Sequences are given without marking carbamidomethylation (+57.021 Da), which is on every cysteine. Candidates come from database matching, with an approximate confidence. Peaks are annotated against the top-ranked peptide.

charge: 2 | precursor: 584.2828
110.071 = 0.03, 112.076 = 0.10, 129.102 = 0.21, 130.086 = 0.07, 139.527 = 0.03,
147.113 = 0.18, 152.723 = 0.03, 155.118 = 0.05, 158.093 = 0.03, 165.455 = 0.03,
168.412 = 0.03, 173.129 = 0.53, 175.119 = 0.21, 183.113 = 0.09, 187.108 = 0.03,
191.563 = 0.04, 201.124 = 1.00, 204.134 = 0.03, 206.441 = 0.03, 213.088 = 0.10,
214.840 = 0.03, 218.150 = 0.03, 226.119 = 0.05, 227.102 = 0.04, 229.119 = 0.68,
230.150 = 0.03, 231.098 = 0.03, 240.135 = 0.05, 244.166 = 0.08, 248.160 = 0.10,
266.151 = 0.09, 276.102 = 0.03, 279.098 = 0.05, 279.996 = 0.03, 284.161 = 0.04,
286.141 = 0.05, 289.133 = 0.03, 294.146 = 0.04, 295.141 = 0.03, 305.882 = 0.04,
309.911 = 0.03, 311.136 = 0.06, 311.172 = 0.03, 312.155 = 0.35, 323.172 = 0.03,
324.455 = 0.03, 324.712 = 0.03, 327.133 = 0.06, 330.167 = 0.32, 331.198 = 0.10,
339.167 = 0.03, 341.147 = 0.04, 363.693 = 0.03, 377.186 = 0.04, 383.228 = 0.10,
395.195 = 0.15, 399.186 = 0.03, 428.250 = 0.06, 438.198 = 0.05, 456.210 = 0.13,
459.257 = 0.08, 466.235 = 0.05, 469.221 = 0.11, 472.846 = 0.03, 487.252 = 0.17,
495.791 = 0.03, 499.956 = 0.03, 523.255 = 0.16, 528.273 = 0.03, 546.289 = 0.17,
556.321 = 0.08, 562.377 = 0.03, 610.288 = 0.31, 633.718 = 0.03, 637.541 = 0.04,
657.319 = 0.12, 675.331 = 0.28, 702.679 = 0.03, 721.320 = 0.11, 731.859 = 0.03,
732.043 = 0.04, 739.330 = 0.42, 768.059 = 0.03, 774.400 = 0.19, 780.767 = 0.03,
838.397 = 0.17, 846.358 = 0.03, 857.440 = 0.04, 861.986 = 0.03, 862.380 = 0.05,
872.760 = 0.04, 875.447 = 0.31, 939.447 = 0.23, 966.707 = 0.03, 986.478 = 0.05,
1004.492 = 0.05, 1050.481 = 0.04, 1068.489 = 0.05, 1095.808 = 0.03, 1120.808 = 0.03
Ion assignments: 201.124 a2, 229.119 b2, 739.330 y7, 312.155 b3-H2O, 330.167 b3, 875.447 y9-CH4SO, 610.288 y6, 675.331 y7-CH4SO, 939.447 y9, 129.102 y1-H2O, 774.400 y8-CH4SO, 147.113 y1, 546.289 y6-CH4SO, 838.397 y8, 523.255 y5, 395.195 y3, 721.320 y7-H2O, 213.088 internal-ET-H2O, 248.160 y2, 331.198 y3-CH4SO, 459.257 y5-CH4SO, 130.086 y1-NH3, 1068.489 y10, 1004.492 y10-CH4SO, 466.235 y4, 1050.481 y10-H2O, 377.186 y3-H2O, 230.150 y2-H2O, 231.098 internal-ET, 276.102 internal-GAM[+15.9949]
Candidates, best first:
1. VETVESGAM[+15.9949]TK (very strong, 99%)
Modifications: oxidation on M9
Theoretical neutral mass: 1166.5489 Da
Observed mass: 1166.551 Da

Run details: Source species: Homo sapiens. Sample details: clinical group: histologically normal; time: adult; material: liver; extract: basic reversed-phase peptide fractionation; method: basic reversed-phase fractionation, LTQ Orbitrap Elite; fraction: 10. Precursors were fragmented using HCD.